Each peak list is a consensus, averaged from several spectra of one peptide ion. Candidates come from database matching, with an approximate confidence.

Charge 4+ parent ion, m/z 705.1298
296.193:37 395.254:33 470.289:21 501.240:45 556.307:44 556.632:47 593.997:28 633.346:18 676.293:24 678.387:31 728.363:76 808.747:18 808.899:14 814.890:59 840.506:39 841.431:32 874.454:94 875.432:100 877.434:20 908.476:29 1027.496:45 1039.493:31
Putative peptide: PVVVLEKPDVIPEHNLYFQVYYR
Confidence: probable, 90%
Alternatives: none close
Molecular formula: C135H201N31O35; Bond coverage: 8 of 22
Marked peaks: 296.193 b3, 470.289 internal-VLEK, 501.240 y3, 556.307 b15(3+), 556.632 b15(3+) isotope, 593.997 b16(3+), 728.363 y5, 814.890 y12(2+), 841.431 y20(3+), 874.454 y21(3+), 875.432 y6

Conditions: The sample comes from Zea mays. Peptides were fragmented with CID.